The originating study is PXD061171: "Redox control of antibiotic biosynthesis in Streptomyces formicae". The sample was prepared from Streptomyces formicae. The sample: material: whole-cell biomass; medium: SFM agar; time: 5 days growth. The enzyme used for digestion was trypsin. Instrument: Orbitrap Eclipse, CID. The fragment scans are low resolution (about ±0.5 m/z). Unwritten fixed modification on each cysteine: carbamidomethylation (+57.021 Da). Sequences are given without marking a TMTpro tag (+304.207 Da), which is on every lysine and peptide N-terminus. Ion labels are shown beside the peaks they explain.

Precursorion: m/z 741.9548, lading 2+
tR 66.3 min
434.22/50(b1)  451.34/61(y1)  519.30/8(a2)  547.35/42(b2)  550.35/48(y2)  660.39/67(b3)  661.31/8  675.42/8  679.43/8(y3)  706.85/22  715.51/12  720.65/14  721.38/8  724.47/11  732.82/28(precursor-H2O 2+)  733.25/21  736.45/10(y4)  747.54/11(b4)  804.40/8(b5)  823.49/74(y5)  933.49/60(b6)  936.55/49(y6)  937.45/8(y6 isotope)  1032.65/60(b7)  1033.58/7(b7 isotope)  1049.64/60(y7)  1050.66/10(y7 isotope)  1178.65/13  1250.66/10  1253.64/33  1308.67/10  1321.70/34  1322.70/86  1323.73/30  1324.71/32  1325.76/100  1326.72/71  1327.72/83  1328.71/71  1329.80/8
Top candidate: EILSGEVK (prob. 99%)
Chemical formula: C54[13C]14H117N11[15N]4O20
Error: +0.0 ppm
Explained intensity: 49%
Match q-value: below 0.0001
From protein: Chaperone protein ClpB (clpB, A0A291QCB4)
Organism: Streptomyces formicae
Residues the ladder does not order: none